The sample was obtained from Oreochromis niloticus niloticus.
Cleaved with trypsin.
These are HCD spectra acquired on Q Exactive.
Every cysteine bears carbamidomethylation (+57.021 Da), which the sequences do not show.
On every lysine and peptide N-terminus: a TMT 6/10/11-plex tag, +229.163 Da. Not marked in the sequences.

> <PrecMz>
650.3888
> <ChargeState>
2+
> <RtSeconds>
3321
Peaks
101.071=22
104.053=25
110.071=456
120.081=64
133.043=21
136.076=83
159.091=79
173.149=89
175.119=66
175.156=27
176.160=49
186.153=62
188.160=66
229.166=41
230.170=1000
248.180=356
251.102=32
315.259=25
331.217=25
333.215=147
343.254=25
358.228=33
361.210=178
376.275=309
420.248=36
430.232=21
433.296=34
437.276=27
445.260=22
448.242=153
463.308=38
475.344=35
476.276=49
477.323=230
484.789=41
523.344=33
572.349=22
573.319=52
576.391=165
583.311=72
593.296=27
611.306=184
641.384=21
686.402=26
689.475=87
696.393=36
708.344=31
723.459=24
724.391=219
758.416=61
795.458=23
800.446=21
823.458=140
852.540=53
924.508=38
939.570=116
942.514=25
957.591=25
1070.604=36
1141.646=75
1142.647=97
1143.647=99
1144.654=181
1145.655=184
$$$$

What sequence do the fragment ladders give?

For precursor m/z 650.3888 and charge 2+: neutral mass 1298.763 Da.

The y ladder begins at 19.018 (water plus a proton) and is read from the C-terminus:
y1 376.275: +357.257 = K(+229.16)
y2 477.323: +101.048 = T
y3 576.391: +99.068 = V
y4 689.475: +113.084 = L/I
y5 852.540: +163.065 = Y
y6 939.570: +87.030 = S
Taking the last y ion from MH+ leaves 360.20 = M with the terminal +229.16

From a start of one proton (1.007), the b ions read from the N-terminal end:
b1 361.210: +360.203 = M with the terminal +229.16
b2 448.242: +87.032 = S
b3 611.306: +163.064 = Y
b4 724.391: +113.085 = L/I
b5 823.458: +99.067 = V
b6 924.508: +101.050 = T
Last b ion to whole peptide (MH+, less water): 357.25 = K(+229.16)

The matching sequence is MSYLVTK, which has a calculated mass of 1298.767 Da. The ladders do not distinguish L from I.

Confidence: 0.99
Ion assignments: 376.28 y1; 477.32 y2; 576.39 y3; 689.48 y4; 852.54 y5; 939.57 y6; 361.21 b1; 448.24 b2; 611.31 b3; 724.39 b4; 823.46 b5; 924.51 b6; 430.23 b2-H2O; 593.30 b3-H2O; 333.22 a1; 420.25 a2; 583.31 a3; 696.39 a4; 795.46 a5; 641.38 precursor-H2O^2; 104.05 imm. M; 136.08 imm. Y; 230.17 whole tag